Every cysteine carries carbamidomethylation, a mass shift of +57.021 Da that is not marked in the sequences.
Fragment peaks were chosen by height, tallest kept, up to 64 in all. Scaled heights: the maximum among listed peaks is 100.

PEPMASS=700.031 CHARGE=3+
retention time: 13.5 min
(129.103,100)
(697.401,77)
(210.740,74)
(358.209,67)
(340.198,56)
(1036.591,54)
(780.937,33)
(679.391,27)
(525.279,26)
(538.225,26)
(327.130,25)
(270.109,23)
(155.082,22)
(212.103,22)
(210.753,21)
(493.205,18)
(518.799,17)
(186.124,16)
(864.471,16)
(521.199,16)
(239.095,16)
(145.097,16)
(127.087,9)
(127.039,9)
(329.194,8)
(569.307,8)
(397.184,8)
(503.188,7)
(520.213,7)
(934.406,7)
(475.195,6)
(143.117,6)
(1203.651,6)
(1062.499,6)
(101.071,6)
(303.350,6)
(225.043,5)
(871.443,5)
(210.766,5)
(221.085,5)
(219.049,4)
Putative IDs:
#1 PGDGPNPGGGGAKPGGKPGGKPGGK - 90%
Molecular formula: C89H144N30O29; Intensity explained: 66%; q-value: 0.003; Protein match: Sm domain-containing protein (BOX15_Mlig018409g1, A0A267E5M1); Position in protein: 1-25; Protein's organism: Macrostomum lignano; Measured neutral mass: 2097.071 Da; Order taken from the database: P1-G2, P5-N6, P7-A12, P14-K17, P18-K21, P22-K25
Labelled peaks:
(129.103,100) <y(1)-H2O>
(697.401,77) <y(8)>
(210.740,74) <?>
(358.209,67) <y(4)>
(340.198,56) <y(4)-H2O>
(1036.591,54) <y(12)>
(780.937,33) <y(19) 2+>
(679.391,27) <?>
(525.279,26) <?>
(538.225,26) <b(6)>
(327.130,25) <b(4)>
(270.109,23) <b(3)>
(155.082,22) <b(2)>
(212.103,22) <int PN>
(210.753,21) <?>
(493.205,18) <?>
(518.799,17) <y(12) 2+>
(186.124,16) <y(2)-H2O>
(864.471,16) <?>
(521.199,16) <b(6)-NH3>
(239.095,16) <?>
(145.097,16) <?>
(127.087,9) <a(2)>
(127.039,9) <?>
(329.194,8) <?>
(569.307,8) <?>
(397.184,8) <int PGGGGA>
(503.188,7) <?>
(520.213,7) <b(6)-H2O>
(934.406,7) <b(12)>
(475.195,6) <?>
(143.117,6) <?>
(1203.651,6) <?>
(1062.499,6) <b(13)>
(101.071,6) <?>
(303.350,6) <?>
(225.043,5) <?>
(871.443,5) <?>
(210.766,5) <?>
(221.085,5) <?>
(219.049,4) <?>

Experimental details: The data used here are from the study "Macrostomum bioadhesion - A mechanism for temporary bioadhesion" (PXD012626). The sample was prepared from Macrostomum lignano. Sample conditions: strain: DV1; material: tail tissue; extract: deglycosylated. Digestion: trypsin. Setup: Q Exactive, HCD.